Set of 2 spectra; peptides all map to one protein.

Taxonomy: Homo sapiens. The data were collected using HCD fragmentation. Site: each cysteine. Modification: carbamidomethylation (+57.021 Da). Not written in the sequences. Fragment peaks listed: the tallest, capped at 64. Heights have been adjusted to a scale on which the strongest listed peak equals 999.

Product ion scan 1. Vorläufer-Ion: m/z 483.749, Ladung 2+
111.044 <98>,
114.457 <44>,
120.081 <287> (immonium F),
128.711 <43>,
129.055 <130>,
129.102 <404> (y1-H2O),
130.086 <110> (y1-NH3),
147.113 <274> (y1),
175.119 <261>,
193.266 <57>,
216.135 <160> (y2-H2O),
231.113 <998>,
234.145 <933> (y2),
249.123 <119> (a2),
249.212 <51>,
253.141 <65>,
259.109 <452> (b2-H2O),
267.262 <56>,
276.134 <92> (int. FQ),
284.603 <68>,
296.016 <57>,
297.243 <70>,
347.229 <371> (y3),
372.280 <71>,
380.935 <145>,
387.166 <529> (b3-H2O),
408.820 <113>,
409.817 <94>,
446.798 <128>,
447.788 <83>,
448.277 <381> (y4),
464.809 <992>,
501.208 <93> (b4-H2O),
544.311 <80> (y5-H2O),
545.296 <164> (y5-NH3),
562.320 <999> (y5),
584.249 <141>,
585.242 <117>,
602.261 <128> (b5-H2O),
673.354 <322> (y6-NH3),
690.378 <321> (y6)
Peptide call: EFQNTLSK [0.99]

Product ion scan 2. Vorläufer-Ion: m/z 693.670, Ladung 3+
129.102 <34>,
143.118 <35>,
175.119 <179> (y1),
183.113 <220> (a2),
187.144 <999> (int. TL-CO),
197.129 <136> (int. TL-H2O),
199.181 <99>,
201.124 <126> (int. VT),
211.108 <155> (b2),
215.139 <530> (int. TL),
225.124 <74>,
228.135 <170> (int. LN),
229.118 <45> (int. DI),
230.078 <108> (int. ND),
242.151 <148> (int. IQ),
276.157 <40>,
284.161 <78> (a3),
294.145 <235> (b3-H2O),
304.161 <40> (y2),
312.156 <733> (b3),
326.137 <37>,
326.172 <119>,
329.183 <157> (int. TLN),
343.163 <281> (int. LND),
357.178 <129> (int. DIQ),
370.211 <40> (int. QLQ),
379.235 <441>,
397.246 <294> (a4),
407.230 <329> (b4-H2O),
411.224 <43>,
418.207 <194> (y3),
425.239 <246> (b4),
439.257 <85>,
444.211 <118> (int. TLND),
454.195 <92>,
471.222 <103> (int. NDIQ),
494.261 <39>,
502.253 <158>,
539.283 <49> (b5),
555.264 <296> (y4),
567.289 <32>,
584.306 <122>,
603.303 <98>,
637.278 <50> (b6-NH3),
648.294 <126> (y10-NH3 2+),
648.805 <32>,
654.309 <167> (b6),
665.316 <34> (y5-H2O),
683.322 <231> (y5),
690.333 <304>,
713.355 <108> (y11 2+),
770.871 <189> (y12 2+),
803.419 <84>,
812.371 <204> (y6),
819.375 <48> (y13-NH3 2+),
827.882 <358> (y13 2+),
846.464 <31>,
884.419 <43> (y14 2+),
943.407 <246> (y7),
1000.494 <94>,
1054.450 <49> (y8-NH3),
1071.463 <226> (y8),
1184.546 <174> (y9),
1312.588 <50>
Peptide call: (pyro)-QVTLNDIQLQMEQHNER [0.99]

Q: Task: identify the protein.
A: Alpha-taxilin (TXLNA, P40222).

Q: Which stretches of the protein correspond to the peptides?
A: QVTLNDIQLQMEQHNER (278-294), EFQNTLSK (396-403).

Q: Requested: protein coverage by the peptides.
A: Out of 546 residues, 25; that is 5%.